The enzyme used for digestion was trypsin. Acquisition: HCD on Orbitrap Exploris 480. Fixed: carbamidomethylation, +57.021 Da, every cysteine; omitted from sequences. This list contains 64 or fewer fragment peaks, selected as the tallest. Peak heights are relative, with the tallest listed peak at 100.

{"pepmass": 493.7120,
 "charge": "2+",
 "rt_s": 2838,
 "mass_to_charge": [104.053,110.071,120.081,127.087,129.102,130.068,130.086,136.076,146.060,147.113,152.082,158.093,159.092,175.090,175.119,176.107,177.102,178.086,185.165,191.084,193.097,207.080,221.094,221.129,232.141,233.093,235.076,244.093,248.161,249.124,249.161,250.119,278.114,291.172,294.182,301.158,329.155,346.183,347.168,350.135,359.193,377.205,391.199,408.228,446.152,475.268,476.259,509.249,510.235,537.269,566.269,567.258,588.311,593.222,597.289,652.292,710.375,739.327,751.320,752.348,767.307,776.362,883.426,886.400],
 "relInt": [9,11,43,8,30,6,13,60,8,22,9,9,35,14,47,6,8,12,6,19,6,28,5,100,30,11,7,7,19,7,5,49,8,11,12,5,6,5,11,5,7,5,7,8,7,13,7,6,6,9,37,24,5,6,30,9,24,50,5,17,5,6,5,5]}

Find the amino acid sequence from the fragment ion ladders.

The precursor sits at m/z 493.7120 with charge 2+, so the neutral mass is 985.409 Da.

From a start of water plus a proton (19.018), the y ions read from the C-terminal end:
y1 175.119: +156.101 = R
y2 232.141: +57.022 = G
y3 346.183: +114.042 = N
y4 509.249: +163.066 = Y
y5 566.269: +57.020 = G
y6 752.348: +186.079 = W
Last y ion to MH+: 234.07 = a gap (could be M(+15.99) + S, in either order)

Result: [234.07]WGYNGR, incomplete where a mass is shown.

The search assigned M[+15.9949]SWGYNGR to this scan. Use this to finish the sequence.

234.07: M[+15.9949]S, 234.067 by calculation
Peptide mass: 985.408 Da (calculated).

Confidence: firm, 99%
Labelled peaks:
  175.119 y1+ +R
  232.141 y2+ +G
  346.183 y3+ +N
  509.249 y4+ +Y
  566.269 y5+ +G
  752.348 y6+ +W
  235.076 b2+ +M[+15.9949]S
  158.093 y1-NH3+
  329.155 y3-NH3+
  207.080 a2+
  104.053 immonium M
  136.076 immonium Y
  159.092 immonium W
Likely also present: NYLGYETK [z=2] - y1+ 147.113, y2+ 248.161, b2+ 278.114, y3+ 377.205, b3+ 391.199, y5+ 597.289, y6+ 710.375